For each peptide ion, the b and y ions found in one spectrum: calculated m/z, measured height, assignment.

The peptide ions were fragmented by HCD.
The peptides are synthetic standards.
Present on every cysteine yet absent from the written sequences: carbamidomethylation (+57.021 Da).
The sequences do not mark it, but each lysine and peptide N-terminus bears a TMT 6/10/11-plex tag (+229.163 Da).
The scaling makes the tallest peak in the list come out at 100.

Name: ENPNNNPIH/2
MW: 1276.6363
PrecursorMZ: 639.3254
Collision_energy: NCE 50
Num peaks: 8
156.077 99 y1
269.161 7 y2
359.213 41 b1
473.256 100 b2
570.308 7 b3
684.351 29 b4
798.394 24 b5
912.437 9 b6

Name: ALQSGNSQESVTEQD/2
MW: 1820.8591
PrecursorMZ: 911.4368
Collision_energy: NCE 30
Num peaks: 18
134.045 8 y1
262.103 100 y2
301.207 9 b1
391.146 10 y3
414.291 19 b2
492.194 21 y4
542.350 48 b3
591.262 4 y5
629.382 19 b4
686.403 14 b5
800.446 44 b6
887.478 36 b7
1015.537 39 b8
1144.580 58 b9
1231.612 53 b10
1330.680 58 b11
1431.728 20 b12
1560.770 17 b13

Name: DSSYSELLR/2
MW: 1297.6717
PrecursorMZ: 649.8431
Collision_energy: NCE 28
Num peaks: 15
175.119 100 y1
288.203 5 y2
345.197 38 b1
401.287 55 y3
432.229 8 b2
519.261 9 b3
617.362 6 y5
682.325 12 b4
769.357 11 b5
780.425 4 y6
867.457 9 y7
898.399 72 b6
954.489 30 y8
1011.483 48 b7
1124.567 31 b8

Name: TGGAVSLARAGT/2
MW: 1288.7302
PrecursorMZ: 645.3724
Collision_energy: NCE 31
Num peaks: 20
120.066 5 y1
331.218 55 b1
388.239 14 b2
404.225 5 y4
445.261 10 b3
475.262 8 y5
516.298 28 b4
521.814 100 b9 2+
557.333 27 b10 2+
585.843 39 b11 2+
588.346 6 y6
615.366 60 b5
675.378 28 y7
702.398 46 b6
774.447 15 y8
815.482 24 b7
845.484 10 y9
886.520 25 b8
902.505 13 y10
959.527 58 y11

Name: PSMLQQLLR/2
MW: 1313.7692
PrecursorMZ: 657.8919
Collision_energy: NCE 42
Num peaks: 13
175.119 56 y1
288.203 6 y2
401.287 5 y3
529.346 6 y4
545.295 46 b3
657.404 14 y5
658.380 100 b4
770.488 7 y6
786.438 30 b5
901.529 5 y7
914.497 27 b6
988.561 10 y8
1027.581 9 b7

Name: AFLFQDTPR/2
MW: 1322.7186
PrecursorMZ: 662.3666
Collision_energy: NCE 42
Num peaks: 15
175.119 59 y1
272.172 45 y2
301.207 72 b1
373.219 80 y3
448.276 92 b2
488.246 6 y4
561.360 100 b3
616.305 6 y5
708.428 43 b4
763.373 12 y6
836.487 13 b5
876.457 10 y7
951.514 44 b6
1023.526 14 y8
1052.561 3 b7

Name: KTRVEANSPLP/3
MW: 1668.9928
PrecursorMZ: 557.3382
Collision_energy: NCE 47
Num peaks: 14
116.071 100 y1
229.155 1 y2
294.218 4 b1 2+
344.742 2 b2 2+
422.792 7 b3 2+
472.326 3 b4 2+
536.848 29 b5 2+
572.366 13 b6 2+
587.428 3 b1
629.388 48 b7 2+
672.904 8 b8 2+
688.476 2 b2
721.430 4 b9 2+
1257.768 2 b7